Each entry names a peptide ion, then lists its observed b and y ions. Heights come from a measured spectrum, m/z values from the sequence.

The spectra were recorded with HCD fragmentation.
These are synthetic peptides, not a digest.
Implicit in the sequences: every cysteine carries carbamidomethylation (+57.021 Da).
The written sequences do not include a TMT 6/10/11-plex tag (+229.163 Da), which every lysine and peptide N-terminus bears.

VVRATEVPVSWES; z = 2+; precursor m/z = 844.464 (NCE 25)
235.092 <4> [y2]  329.239 <4> [b1]  421.172 <5> [y3]
428.307 <1> [b2]  443.271 <2> [b6^2]  492.806 <7> [b7^2]
508.204 <4> [y4]  541.332 <4> [b8^2]  590.866 <17> [b9^2]
634.382 <21> [b10^2]  655.445 <1> [b4]  704.325 <28> [y6]
727.422 <27> [b11^2]  791.943 <100> [b12^2]  803.393 <3> [y7]
885.536 <7> [b6]  984.604 <24> [b7]  1180.725 <7> [b9]
1267.757 <5> [b10]  1453.836 <1> [b11]

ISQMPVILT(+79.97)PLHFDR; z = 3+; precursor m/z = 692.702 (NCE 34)
175.119 <14> [y1]  287.640 <11> [y4^2]  290.146 <2> [y2]
343.254 <8> [b1]  392.709 <23> [y6^2]  430.286 <4> [b2]
437.214 <11> [y3]  539.758 <2> [y8^2]  558.345 <53> [b3]
574.273 <21> [y4]  596.300 <5> [y9^2]  687.357 <7> [y5]
689.385 <100> [b4]  694.360 <2> [y11^2]  784.410 <49> [y6]
786.438 <6> [b5]  885.507 <57> [b6]  998.591 <22> [b7]
1078.508 <3> [y8]  1111.675 <4> [b8]  1191.592 <3> [y9]
1387.713 <2> [y11]

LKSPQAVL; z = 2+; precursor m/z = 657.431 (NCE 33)
231.170 <2> [y2]  343.254 <5> [b1]  506.831 <41> [b5^2]
527.319 <2> [y5]  542.350 <100> [b6^2]  591.884 <88> [b7^2]
700.512 <3> [b2]  787.544 <4> [b3]  971.609 <3> [y7]
1012.656 <1> [b5]  1083.693 <2> [b6]

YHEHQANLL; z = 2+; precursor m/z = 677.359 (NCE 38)
245.186 <4> [y2]  393.234 <14> [b1]  398.701 <59> [b4^2]
462.730 <100> [b5^2]  498.248 <50> [b6^2]  530.292 <25> [b2]
555.270 <75> [b7^2]  611.812 <10> [b8^2]  659.335 <52> [b3]
695.383 <1> [y6]  796.394 <30> [b4]  924.453 <6> [b5]
995.490 <2> [b6]

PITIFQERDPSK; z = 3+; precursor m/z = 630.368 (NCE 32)
280.684 <6> [y3^2]  376.276 <23> [y1]  416.248 <24> [y5^2]
440.307 <11> [b2]  463.308 <5> [y2]  541.355 <10> [b3]
560.361 <100> [y3]  607.858 <13> [b8^2]  618.333 <4> [y8^2]
654.439 <18> [b4]  665.372 <96> [b9^2]  674.875 <5> [y9^2]
675.387 <23> [y4]  725.399 <15> [y10^2]  781.941 <9> [y11^2]
801.507 <10> [b5]  831.489 <21> [y5]

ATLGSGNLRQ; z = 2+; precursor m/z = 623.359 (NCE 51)
147.076 <22> [y1]  301.207 <81> [b1]  303.178 <10> [y2]
402.255 <100> [b2]  515.339 <37> [b3]  572.361 <49> [b4]
587.326 <3> [y5]  659.393 <25> [b5]  674.358 <2> [y6]
716.414 <30> [b6]  731.379 <4> [y7]  830.457 <17> [b7]
844.464 <3> [y8]  943.541 <4> [b8]  945.511 <4> [y9]

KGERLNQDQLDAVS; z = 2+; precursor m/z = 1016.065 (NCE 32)
205.118 <1> [y2]  587.428 <3> [b1]  642.893 <2> [b7^2]
700.407 <55> [b8^2]  764.436 <10> [b9^2]  773.492 <2> [b3]
820.978 <8> [b10^2]  878.491 <100> [b11^2]  914.010 <38> [b12^2]
963.544 <30> [b13^2]  1258.639 <2> [y11]  1399.806 <3> [b8]
1444.703 <2> [y13]

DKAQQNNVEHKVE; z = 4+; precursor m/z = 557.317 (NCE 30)
247.129 <2> [y2]  345.197 <5> [b1]  351.731 <4> [b2^2]
371.226 <48> [y4^2]  387.250 <11> [b3^2]  435.748 <9> [y5^2]
451.279 <33> [b4^2]  485.282 <8> [y6^2]  515.308 <24> [b5^2]
541.627 <45> [b10^3]  542.303 <16> [y7^2]  572.330 <35> [b6^2]
604.387 <42> [y3]  628.023 <6> [y12^3]  629.351 <100> [b7^2]
660.713 <6> [b11^3]  678.885 <42> [b8^2]  741.446 <50> [y4]
743.407 <64> [b9^2]  870.488 <29> [y5]

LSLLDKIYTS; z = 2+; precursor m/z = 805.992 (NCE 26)
343.254 <29> [b1]  430.286 <14> [b2]  543.370 <13> [b3]
564.873 <26> [b6^2]  621.415 <81> [b7^2]  656.454 <14> [b4]
702.947 <100> [b8^2]  753.471 <87> [b9^2]  771.481 <81> [b5]
840.503 <81> [y5]  955.530 <18> [y6]  1068.614 <18> [y7]
1181.698 <8> [y8]  1241.823 <3> [b7]  1268.730 <38> [y9]